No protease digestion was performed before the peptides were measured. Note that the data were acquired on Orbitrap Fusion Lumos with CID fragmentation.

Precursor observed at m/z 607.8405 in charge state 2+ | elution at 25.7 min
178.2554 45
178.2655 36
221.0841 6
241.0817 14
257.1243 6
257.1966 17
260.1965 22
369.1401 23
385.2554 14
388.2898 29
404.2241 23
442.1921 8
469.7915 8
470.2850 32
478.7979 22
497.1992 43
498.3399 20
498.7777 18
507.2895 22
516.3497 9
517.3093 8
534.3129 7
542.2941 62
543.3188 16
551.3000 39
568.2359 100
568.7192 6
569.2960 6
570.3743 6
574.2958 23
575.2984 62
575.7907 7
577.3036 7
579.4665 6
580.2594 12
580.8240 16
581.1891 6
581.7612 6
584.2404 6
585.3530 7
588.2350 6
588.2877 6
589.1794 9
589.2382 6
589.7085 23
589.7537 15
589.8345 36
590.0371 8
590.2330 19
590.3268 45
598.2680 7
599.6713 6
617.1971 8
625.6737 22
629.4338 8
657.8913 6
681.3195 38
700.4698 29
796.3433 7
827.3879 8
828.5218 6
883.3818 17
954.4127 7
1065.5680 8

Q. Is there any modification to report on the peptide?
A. No, there is none to report.

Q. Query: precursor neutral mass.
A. Mass (neutral) 1213.666 Da, computed as (m/z − 1.00728) × 2.

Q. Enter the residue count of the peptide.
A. Residues: 10.

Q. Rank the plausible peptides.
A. EEQQALQKKL
Confidence: 99%

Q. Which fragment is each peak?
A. 260.1965 -> y2+ | 388.2898 -> y3+ | 516.3497 -> y4+ | 629.4338 -> y5+ | 700.4698 -> y6+ | 828.5218 -> y7+ | 478.7979 -> y8++ | 543.3188 -> y9++ | 827.3879 -> b7+ | 542.2941 -> b9++ | 498.3399 -> y4-H2O+ | 470.2850 -> y8-NH3++ | 534.3129 -> y9-H2O++ | 241.0817 -> b2-H2O+ | 369.1401 -> b3-H2O+ | 497.1992 -> b4-H2O+ | 568.2359 -> b5-H2O+ | 681.3195 -> b6-H2O+ | 1065.5680 -> b9-H2O+ | 257.1243 -> int(QQ) | 257.1966 -> int(KK) | 385.2554 -> int(QKK)

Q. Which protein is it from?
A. Tropomyosin beta chain (TPM2, P07951), residues 41 to 50.

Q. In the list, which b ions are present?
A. b7 and b9.

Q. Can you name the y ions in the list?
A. y2, y3, y4, y5, y6, y7, y8 and y9.